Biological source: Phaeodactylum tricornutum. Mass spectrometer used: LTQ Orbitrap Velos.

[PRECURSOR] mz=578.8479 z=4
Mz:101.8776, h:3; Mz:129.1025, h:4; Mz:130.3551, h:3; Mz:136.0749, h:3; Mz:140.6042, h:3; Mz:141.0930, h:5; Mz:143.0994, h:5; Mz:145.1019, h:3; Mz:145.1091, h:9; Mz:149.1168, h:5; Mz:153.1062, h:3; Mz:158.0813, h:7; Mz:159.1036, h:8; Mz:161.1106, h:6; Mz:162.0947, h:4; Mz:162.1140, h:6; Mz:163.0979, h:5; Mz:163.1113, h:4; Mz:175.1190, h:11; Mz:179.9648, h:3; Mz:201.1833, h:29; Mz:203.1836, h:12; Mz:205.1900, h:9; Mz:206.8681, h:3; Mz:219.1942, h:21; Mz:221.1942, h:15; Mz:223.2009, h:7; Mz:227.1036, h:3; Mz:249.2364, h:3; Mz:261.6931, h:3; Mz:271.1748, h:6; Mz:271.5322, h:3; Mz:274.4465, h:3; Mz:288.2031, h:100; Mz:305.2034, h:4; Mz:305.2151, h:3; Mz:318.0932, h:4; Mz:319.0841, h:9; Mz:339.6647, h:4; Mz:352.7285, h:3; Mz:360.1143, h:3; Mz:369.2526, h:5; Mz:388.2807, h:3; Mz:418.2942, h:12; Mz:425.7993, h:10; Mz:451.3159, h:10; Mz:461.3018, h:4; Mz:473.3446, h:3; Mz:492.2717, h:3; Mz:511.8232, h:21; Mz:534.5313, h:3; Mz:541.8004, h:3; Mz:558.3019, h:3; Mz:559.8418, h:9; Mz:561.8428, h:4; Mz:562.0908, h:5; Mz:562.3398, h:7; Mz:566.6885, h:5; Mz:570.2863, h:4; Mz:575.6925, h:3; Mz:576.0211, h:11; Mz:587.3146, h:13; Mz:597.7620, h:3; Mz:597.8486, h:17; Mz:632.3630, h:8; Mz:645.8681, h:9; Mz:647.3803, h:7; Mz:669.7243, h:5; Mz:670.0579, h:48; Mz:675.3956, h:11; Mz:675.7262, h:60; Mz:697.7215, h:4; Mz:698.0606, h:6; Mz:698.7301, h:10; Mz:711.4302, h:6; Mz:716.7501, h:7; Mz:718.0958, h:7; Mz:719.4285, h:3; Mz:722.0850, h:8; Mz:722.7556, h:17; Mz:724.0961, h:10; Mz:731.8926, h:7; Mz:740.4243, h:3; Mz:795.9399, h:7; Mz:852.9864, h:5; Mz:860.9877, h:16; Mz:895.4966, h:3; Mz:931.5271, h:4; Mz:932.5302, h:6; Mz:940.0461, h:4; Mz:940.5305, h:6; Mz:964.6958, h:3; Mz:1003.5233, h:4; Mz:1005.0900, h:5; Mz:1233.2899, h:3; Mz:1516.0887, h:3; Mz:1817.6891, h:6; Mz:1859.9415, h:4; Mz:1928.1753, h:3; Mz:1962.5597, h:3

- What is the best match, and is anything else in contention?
  (itraq8)-LK(itraq8)GDGDVK(itraq8)PSDLR (very strong, 99%)

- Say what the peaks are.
  y2 = 288.2031, b11^3+ = 675.7262, b4^2+ = 511.8232, b6^2+ = 597.8486, y5 = 587.3146, b1 = 418.2942, y1 = 175.1190, b8^3+ = 576.0211, b2^2+ = 425.7993, y9^2+ = 645.8681, y7^2+ = 559.8418, y12^3+ = 632.3630, y11^2+ = 731.8926, b7^2+ = 647.3803, y2-NH3 = 271.1748, y5-NH3 = 570.2863, whole tag = 305.2151

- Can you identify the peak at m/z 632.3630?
  m/z 632.3630 is assigned as y12^3+, that is, the last 12 residues (KGDGDVKPSDLR), charge 3+.

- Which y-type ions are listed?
  y1, y2, y5, y7, y9, y11 and y12.

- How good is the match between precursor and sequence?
  From the calculated m/z, 578.8480, an error of -0.1 ppm follows.

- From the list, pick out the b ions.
  b1, b2, b4, b6, b7, b8 and b11.